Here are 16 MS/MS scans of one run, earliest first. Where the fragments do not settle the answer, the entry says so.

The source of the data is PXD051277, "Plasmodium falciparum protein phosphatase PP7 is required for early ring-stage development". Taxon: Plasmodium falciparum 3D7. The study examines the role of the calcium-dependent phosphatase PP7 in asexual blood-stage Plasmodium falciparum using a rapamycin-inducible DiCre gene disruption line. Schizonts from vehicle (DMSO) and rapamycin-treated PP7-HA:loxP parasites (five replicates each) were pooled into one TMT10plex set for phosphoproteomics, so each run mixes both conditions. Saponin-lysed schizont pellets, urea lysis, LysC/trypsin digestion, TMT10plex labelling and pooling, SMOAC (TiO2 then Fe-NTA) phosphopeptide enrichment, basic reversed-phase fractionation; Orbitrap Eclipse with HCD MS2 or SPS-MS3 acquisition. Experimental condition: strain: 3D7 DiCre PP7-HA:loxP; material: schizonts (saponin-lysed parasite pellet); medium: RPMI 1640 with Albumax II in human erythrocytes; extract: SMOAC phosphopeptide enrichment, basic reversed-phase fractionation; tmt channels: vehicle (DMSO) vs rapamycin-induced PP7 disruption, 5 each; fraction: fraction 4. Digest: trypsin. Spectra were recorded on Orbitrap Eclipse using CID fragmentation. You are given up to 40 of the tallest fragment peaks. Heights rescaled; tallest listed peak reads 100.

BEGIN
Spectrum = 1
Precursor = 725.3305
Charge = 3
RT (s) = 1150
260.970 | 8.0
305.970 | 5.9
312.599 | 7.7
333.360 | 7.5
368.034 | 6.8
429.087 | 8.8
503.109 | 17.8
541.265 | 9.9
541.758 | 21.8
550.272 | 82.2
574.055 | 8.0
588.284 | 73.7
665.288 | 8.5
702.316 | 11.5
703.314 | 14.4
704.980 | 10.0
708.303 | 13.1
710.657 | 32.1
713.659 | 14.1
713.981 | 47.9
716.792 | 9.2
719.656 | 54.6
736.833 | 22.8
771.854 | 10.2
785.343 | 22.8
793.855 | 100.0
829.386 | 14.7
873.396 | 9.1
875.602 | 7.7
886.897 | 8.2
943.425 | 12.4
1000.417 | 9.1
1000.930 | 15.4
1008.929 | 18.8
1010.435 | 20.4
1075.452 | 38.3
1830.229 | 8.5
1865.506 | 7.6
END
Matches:
- [TMT6plex]-ENDNGNSDRNTPNNNNR (prob. 0.90)
Elemental formula: C79[13C]4H133N32[15N]O36 | Calculated mass: 2172.9696 Da | Order not fixed by the main ion series: E1-D3, G5-N6, S7-D8, T11-N16
Explained peaks:
793.855	y14^2+
550.272	y9^2+
588.284	b3
719.656	p-17^3+
1075.452	b8
785.343	y14-17^2+
736.833	y13^2+
541.758	y9-17^2+
829.386	y7
943.425	y8
702.316	b4
541.265	y9-18^2+
873.396	b6
1000.417	b16^2+

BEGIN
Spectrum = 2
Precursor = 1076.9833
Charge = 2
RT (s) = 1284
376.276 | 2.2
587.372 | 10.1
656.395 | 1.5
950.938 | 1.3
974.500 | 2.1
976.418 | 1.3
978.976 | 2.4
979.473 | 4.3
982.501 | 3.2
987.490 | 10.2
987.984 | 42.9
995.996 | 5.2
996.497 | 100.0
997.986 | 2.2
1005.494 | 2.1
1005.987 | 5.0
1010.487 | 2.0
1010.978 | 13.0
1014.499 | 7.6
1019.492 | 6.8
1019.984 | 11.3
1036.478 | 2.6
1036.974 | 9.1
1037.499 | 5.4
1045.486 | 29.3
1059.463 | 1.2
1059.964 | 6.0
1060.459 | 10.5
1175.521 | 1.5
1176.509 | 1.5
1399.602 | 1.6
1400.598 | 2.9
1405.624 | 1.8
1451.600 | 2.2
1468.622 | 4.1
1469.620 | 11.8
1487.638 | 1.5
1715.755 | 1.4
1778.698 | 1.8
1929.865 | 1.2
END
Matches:
- [TMT6plex]-NNNNNNNM[Oxidation]SHS[Phospho]PNK[TMT6plex] (prob. 0.90)
Elemental formula: C76[13C]8H136N27[15N]2O33PS | Calculated mass: 2151.9523 Da | Order not fixed by the main ion series: N1-M8, S9-H10, P12-N13
Explained peaks:
587.372	y3
1468.622	b11-98
376.276	y1
1399.602	b10
1175.521	b8
656.395	y4-98

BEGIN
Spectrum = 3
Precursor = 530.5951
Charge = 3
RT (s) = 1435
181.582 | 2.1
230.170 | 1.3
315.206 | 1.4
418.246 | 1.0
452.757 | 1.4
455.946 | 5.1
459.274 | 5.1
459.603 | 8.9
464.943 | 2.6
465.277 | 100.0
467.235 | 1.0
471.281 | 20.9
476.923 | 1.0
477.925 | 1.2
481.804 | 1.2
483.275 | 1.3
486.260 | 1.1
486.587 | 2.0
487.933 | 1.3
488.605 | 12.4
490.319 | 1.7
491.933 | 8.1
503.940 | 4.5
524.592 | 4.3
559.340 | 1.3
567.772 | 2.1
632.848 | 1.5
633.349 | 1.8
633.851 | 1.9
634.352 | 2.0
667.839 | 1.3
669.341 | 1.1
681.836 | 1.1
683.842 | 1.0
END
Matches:
- [TMT6plex]-RSRS[Phospho]HS[Phospho]NK[TMT6plex] (prob. 0.70)
- [TMT6plex]-RS[Phospho]RSHS[Phospho]NK[TMT6plex] (prob. 0.15)
Explained peaks (best match):
524.592	p-18^3+
490.319	y2
315.206	b3^2+
559.340	y3-98
230.170	tag ion
467.235	b5^2+
418.246	b5-98^2+

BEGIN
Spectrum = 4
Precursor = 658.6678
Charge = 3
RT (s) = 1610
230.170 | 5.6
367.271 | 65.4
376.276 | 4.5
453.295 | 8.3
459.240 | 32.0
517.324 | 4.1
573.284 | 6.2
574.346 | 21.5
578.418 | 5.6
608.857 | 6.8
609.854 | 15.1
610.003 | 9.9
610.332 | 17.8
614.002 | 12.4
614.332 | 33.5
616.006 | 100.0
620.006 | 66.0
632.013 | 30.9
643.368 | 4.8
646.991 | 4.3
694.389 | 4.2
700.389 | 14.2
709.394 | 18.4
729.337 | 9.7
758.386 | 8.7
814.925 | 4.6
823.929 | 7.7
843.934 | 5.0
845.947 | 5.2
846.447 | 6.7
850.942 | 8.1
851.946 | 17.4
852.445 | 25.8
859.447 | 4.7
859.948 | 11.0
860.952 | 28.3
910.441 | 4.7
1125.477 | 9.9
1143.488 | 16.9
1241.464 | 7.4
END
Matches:
- [TMT6plex]-NDNSS[Phospho]NQGDK[TMT6plex]K[TMT6plex] (prob. 0.90)
- [TMT6plex]-NDNS[Phospho]SNQGDK[TMT6plex]K[TMT6plex] (prob. 0.10)
Elemental formula: C69[13C]12H136N20[15N]3O31P | Calculated mass: 1972.9824 Da | Order not fixed by the main ion series: N1-D2, S4-S5, G8-D9
Explained peaks (best match):
367.271	y2^2+
459.240	b2
574.346	y6^2+
709.394	y9-98^2+
1143.488	b9-98
729.337	b5-98
758.386	y9^2+
453.295	y4^2+
1241.464	b9
608.857	y7-98^2+
573.284	b3
230.170	tag ion
376.276	y1
517.324	y5^2+

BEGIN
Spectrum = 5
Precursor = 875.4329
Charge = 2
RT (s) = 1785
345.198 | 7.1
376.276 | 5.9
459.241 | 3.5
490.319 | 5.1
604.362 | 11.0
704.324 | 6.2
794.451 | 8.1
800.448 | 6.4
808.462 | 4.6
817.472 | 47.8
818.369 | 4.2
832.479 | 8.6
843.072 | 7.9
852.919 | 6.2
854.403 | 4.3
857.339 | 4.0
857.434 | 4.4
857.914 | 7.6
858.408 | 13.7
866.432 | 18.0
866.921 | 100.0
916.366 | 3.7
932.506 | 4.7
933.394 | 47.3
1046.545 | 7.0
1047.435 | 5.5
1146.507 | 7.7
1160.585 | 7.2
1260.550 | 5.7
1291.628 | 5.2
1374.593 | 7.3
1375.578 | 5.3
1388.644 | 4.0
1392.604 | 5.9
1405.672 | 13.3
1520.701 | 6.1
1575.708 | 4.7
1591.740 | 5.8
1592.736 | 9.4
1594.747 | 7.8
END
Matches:
- [TMT6plex]-DNMNNDNVNNK[TMT6plex] (prob. 0.99)
Elemental formula: C64[13C]8H118N20[15N]2O26S | Calculated mass: 1748.8517 Da | Order not fixed by the main ion series: none
Explained peaks:
866.921	p-17^2+
817.472	y5
933.394	b6
866.432	p-18^2+
1405.672	y10
604.362	y3
1146.507	b8
1374.593	b10
1160.585	y8
345.198	b1
1046.545	y7
800.448	y5-17
704.324	b4
376.276	y1
1260.550	b9
1047.435	b7
1291.628	y9
490.319	y2
932.506	y6
818.369	b5
1388.644	y10-17
916.366	b6-17
459.241	b2

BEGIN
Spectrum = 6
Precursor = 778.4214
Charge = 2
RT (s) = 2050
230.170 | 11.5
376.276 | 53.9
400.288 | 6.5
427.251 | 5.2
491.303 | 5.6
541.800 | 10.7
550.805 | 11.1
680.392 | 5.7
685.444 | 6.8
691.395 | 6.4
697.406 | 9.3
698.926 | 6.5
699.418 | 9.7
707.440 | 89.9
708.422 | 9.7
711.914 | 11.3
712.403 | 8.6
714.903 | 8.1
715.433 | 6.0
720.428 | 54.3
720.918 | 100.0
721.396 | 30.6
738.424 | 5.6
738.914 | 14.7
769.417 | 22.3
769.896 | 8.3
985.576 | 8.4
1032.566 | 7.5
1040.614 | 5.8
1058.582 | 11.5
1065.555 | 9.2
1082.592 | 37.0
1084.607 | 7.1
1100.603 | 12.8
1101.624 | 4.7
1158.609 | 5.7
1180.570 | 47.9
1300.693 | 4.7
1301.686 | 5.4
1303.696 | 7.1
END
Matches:
- [TMT6plex]-RRNS[Phospho]LEDK[TMT6plex] (prob. 0.90)
Elemental formula: C56[13C]8H113N18[15N]2O22P | Calculated mass: 1554.8285 Da | Order not fixed by the main ion series: R1-E6
Explained peaks:
376.276	y1
1180.570	b7
1082.592	b7-98
769.417	p-18^2+
230.170	tag ion
541.800	b7-98^2+
1065.555	b6
769.896	p-17^2+
491.303	y2

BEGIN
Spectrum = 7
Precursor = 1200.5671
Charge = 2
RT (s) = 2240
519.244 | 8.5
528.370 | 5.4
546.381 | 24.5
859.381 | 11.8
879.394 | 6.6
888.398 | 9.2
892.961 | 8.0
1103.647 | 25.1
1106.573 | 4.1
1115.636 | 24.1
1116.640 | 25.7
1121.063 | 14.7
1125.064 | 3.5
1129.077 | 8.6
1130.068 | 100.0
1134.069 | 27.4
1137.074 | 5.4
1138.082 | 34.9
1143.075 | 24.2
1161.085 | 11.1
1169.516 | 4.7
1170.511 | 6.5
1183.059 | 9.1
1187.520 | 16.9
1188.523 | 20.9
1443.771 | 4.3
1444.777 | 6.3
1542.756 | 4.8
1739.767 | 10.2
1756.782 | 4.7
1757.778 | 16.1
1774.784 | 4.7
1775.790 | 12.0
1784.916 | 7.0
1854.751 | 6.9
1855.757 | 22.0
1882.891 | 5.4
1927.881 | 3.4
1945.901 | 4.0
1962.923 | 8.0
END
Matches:
- [TMT6plex]-C[Carbamidomethyl]EPNEGSTT[Phospho]PSRNDGIK[TMT6plex] (prob. 0.60)
- [TMT6plex]-C[Carbamidomethyl]EPNEGS[Phospho]TTPSRNDGIK[TMT6plex] (prob. 0.20)
- [TMT6plex]-C[Carbamidomethyl]EPNEGST[Phospho]TPSRNDGIK[TMT6plex] (prob. 0.05)
Explained peaks (best match):
1116.640	y8 M+1
546.381	y3
1115.636	y8
1188.523	b9-98 M+1
1187.520	b9-98
859.381	b5
519.244	b2
1854.751	b14
1444.777	y12-98 M+1
528.370	y3-18
1756.782	b14-98
1443.771	y12-98

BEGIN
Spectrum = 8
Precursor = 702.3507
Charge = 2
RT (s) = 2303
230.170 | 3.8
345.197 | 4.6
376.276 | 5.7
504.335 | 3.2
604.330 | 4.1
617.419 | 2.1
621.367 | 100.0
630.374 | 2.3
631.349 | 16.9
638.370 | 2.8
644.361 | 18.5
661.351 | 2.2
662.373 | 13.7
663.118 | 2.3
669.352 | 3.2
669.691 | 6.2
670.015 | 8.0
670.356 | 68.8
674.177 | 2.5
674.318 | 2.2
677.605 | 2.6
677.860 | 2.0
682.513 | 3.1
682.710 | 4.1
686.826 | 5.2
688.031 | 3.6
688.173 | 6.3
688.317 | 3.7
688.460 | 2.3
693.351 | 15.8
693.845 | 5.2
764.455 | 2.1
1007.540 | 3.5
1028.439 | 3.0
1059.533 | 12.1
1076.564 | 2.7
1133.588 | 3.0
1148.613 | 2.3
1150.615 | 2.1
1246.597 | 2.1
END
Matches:
- [TMT6plex]-S[Phospho]NEM[Oxidation]IQK[TMT6plex] (prob. 0.90)
Elemental formula: C50[13C]8H101N12[15N]2O21PS | Calculated mass: 1402.6933 Da | Order not fixed by the main ion series: N2-E3
Explained peaks:
670.356	p-64^2+
693.351	p-18^2+
376.276	y1
693.845	p-17^2+
230.170	tag ion
1007.540	y6
504.335	y2
1028.439	b6
617.419	y3
764.455	y4

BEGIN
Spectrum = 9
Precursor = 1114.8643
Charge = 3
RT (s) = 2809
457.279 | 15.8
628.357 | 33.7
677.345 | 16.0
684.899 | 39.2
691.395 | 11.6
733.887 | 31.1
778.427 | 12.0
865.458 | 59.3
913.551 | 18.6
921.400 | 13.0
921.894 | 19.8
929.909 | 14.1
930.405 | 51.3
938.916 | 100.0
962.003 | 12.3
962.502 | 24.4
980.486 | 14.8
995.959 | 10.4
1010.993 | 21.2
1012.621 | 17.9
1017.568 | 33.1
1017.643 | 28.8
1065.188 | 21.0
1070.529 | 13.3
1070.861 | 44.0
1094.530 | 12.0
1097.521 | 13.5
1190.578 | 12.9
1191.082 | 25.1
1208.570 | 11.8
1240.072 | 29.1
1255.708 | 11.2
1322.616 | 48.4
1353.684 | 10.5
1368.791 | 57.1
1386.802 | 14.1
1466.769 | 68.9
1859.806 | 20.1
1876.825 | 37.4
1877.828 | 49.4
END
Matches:
- [TMT6plex]-K[TMT6plex]NET[Phospho]VENIPNNNDNNNDSSSNNK[TMT6plex] (prob. 0.99)
Elemental formula: C123[13C]12H220N38[15N]3O55P | Calculated mass: 3341.5730 Da | Order not fixed by the main ion series: K1-N7, P9-D13, S20-K23
Explained peaks:
938.916	y15^2+
1466.769	b8
865.458	y6
1368.791	b8-98
930.405	y15-17^2+
1877.828	y15 M+1
1322.616	y10
684.899	b8-98^2+
1876.825	y15
628.357	b7-98^2+
733.887	b8^2+
962.502	b13-98^2+ M+1
1010.993	b13^2+
1859.806	y15-17
913.551	b4-98
1012.621	b5-98
677.345	b7^2+
457.279	b4-98^2+
980.486	y7
929.909	y15-18^2+
962.003	b13-98^2+
778.427	y5
1094.530	y8
1208.570	y9
691.395	y4
1255.708	b7-98
1353.684	b7

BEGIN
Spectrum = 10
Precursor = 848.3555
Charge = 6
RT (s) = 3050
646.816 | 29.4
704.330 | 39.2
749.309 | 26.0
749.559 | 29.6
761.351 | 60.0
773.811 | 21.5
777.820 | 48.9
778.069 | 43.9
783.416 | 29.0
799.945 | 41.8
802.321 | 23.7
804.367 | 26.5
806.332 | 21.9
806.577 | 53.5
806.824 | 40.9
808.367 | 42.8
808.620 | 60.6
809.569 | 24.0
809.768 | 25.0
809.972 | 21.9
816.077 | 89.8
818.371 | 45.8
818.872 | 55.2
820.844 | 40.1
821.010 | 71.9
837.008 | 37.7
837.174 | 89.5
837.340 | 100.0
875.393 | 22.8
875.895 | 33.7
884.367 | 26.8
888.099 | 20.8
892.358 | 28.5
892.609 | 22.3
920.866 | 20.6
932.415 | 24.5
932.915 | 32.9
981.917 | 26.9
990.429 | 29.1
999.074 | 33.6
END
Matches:
- [TMT6plex]-Y[Phospho]HQQDK[TMT6plex]SDHNNDGDNNNDDNNNDNNNNDDNYHLC[Carbamidomethyl]NK[TMT6plex] (prob. 0.40)
- [TMT6plex]-YHQQDK[TMT6plex]S[Phospho]DHNNDGDNNNDDNNNDNNNNDDNYHLC[Carbamidomethyl]NK[TMT6plex] (prob. 0.20)
Explained peaks (best match):
761.351	y10^2+
818.872	y11^2+ M+1
818.371	y11^2+
704.330	y9^2+
875.895	y12^2+ M+1
932.915	y13^2+ M+1
646.816	y8^2+
932.415	y13^2+
875.393	y12^2+

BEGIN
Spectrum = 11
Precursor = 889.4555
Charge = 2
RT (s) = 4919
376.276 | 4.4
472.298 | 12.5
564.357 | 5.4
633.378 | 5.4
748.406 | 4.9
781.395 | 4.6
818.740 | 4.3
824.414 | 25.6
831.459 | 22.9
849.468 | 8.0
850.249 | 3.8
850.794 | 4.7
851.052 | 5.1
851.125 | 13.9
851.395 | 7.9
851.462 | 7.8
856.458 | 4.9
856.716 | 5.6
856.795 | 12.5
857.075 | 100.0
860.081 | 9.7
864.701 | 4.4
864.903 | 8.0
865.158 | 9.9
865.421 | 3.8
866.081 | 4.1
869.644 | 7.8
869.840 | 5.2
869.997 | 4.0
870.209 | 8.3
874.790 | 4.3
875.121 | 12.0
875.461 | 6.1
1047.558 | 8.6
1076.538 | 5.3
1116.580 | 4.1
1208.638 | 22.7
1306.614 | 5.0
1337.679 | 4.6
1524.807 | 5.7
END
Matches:
- [TMT6plex]-IEPSYIDS[Phospho]TSK[TMT6plex] (prob. 0.95)
Elemental formula: C70[13C]8H127N14[15N]2O28P | Calculated mass: 1776.8952 Da | Order not fixed by the main ion series: I1-E2, P3-D7, T9-S10
Explained peaks:
1208.638	y9-98
472.298	b2
1047.558	b7
633.378	y4-98
564.357	y3
1306.614	y9
748.406	y5-98
1337.679	y10-98
376.276	y1
1116.580	b8-98

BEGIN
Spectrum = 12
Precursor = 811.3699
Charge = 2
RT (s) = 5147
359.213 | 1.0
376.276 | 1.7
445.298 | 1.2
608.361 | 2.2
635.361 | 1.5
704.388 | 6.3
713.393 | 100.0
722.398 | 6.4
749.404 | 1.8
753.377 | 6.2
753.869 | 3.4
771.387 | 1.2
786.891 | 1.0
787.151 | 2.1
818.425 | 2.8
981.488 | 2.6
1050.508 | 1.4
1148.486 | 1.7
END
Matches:
- [TMT6plex]-EYLNS[Phospho]YS[Phospho]K[TMT6plex] (prob. 0.90)
Elemental formula: C61[13C]8H108N12[15N]2O26P2 | Calculated mass: 1620.7244 Da | Order not fixed by the main ion series: Y2-L3, S5-S7
Explained peaks:
818.425	b5-98
981.488	b6-98
608.361	y3-98
749.404	b4
1148.486	b7-98
376.276	y1
635.361	b3
445.298	y2-98
359.213	b1

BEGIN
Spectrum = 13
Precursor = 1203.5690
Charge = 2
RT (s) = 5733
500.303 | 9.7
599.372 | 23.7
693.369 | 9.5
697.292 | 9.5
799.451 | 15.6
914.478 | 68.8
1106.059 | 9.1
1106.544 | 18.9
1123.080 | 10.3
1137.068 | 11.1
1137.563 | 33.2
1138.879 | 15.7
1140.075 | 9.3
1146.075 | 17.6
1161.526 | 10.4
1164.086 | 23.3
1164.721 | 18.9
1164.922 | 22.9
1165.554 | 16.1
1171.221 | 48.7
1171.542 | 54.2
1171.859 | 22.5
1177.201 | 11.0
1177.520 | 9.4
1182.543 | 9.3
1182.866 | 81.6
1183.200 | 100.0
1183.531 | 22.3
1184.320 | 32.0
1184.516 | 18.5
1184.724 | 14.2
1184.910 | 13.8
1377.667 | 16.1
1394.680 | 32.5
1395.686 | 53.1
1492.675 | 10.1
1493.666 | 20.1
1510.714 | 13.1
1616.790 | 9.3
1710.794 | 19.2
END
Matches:
- [TMT6plex]-GNVVAEDGS[Phospho]TNNFVYNQIR (prob. 0.70)
- [TMT6plex]-GNVVAEDGST[Phospho]NNFVYNQIR (prob. 0.20)
Explained peaks (best match):
914.478	b7
1395.686	y12-98 M+1
1394.680	y12-98
599.372	b4
799.451	b6
500.303	b3
693.369	y5

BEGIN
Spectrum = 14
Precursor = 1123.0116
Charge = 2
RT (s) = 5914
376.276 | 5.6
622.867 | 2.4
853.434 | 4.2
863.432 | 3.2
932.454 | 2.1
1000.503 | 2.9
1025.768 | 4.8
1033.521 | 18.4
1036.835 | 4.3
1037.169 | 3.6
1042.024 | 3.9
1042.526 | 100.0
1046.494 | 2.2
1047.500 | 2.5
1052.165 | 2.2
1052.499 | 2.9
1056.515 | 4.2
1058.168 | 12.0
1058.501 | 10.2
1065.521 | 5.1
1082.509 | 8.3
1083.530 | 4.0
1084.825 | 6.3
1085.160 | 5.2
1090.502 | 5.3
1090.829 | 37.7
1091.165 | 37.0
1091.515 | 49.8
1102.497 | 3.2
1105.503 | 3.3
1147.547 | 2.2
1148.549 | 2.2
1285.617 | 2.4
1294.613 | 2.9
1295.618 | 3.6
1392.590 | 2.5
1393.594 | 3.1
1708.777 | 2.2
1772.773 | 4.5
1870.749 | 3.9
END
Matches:
- [TMT6plex]-M[Oxidation]ESFIFTNS[Phospho]NEEDK[TMT6plex] (prob. 0.85)
- [TMT6plex]-M[Oxidation]ESFIFT[Phospho]NSNEEDK[TMT6plex] (prob. 0.05)
Elemental formula: C88[13C]8H148N19[15N]2O36PS | Calculated mass: 2244.0063 Da | Order not fixed by the main ion series: M1-I5, T7-S9, N10-D13
Explained peaks (best match):
376.276	y1
853.434	b5
1295.618	y9-98 M+1
863.432	y5
1393.594	y9 M+1
1294.613	y9-98
1000.503	b6
1392.590	y9
1047.500	y7-98 M+1
1148.549	y8-98 M+1
1046.494	y7-98
1147.547	y8-98
932.454	y6-98

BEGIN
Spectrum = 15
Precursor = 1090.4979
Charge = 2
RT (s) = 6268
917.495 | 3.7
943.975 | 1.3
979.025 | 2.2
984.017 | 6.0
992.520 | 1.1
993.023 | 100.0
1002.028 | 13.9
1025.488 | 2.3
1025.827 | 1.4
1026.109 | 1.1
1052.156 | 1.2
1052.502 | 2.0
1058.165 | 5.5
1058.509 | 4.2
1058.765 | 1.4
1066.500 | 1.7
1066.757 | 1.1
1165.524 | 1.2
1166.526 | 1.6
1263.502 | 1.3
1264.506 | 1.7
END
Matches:
- [TMT6plex]-S[Phospho]IS[Phospho]RWEDNYTYK[TMT6plex] (prob. 0.60)
Explained peaks:
917.495	y5
1264.506	b7 M+1
1166.526	b7-98 M+1
1263.502	b7
1165.524	b7-98

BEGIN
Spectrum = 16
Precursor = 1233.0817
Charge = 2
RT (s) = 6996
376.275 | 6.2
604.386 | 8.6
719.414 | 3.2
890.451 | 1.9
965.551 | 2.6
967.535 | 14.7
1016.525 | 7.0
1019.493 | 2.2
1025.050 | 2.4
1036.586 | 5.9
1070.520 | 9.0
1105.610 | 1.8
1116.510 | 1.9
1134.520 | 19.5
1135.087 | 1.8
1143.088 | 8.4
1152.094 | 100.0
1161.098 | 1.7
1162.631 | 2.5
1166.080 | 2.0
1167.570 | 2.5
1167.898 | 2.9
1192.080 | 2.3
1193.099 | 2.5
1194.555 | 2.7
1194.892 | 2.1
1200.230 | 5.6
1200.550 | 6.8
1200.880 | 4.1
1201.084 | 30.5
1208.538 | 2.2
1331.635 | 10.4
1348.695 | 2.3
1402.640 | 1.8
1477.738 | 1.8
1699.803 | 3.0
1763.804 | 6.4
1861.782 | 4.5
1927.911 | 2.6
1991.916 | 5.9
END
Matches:
- [Acetyl]-M[Oxidation]EDK[TMT6plex]VEDAGS[Phospho]AFVDLDK[TMT6plex] (prob. 0.99)
Elemental formula: C97[13C]8H168N21[15N]2O40PS | Calculated mass: 2464.1486 Da | Order not fixed by the main ion series: M1-D3, K4-V5, A8-S10, F12-V13, L15-D16
Explained peaks:
1201.084	p-64^2+
1134.520	b7
967.535	y14-98^2+
1331.635	y10
1070.520	b7-64
604.386	y3
1016.525	y14^2+
1763.804	b14-98
376.275	y1
1991.916	b16-98
1036.586	y7
1861.782	b14
719.414	y4
965.551	y6
1162.631	y9-98
1025.050	y15-98^2+
1348.695	y11-98
1019.493	b6
890.451	b5
1116.510	b7-18
1402.640	b11-98
1105.610	y8-98
1477.738	y12-98